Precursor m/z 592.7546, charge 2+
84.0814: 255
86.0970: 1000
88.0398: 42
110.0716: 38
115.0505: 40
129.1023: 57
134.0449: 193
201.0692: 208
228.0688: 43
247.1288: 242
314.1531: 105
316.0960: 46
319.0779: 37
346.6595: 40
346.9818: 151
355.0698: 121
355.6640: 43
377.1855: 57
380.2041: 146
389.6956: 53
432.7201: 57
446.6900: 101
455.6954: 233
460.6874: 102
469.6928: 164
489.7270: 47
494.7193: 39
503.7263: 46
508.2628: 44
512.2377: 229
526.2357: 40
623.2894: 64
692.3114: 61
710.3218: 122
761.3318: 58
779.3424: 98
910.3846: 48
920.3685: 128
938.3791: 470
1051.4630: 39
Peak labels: 134.0449 y1 +D, 247.1288 y2 +L, 380.2041 b2 +K(gg)H, 508.2628 b3 +Q, 623.2894 b4 +D, 710.3218 b5 +S, 355.6640 b5²⁺, 938.3791 b6 +C(nem), 469.6928 b6²⁺, 1051.4630 b7 +L, 526.2357 b7²⁺, 692.3114 b5-H2O, 346.6595 b5-H2O²⁺, 920.3685 b6-H2O, 460.6874 b6-H2O²⁺, 910.3846 a6, 316.0960 int SC(nem), 86.0970 immonium L/I, 88.0398 immonium D, 110.0716 immonium H
Proposed peptide: K(gg)HQDSC(nem)LD
ID confidence: confident, 99%
Modifications: a diglycine remnant of ubiquitin on K1 and N-ethylmaleimide on C6 | Precursor error: +1.6 ppm | Intensity explained: 60% | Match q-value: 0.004 | Species: Caenorhabditis elegans | Precursor neutral mass: 1183.495 Da | Termini: one end was not made by the enzyme

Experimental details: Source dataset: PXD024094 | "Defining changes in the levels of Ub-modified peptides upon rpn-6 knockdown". The sample was taken from Caenorhabditis elegans. Study of how proteasome loss changes ubiquitinated peptides in young adult Caenorhabditis elegans. Day-5 adult worms were fed control vector RNAi or rpn-6 RNAi, and diGly-modified peptides were enriched and quantified label-free. Worms lysed in urea, trypsin digested, diGly (K-ε-GG) antibody enrichment of Ub-peptides, C18 StageTip cleanup, label-free LC-MS/MS on Q Exactive Plus. Conditions of this sample: material: whole worms; genotype: wild type; time: day 5 of adulthood; extract: diGly (K-ε-GG) peptide enrichment; treatment: rpn-6 RNAi. Digestion enzyme: trypsin. Peptides were fragmented with HCD.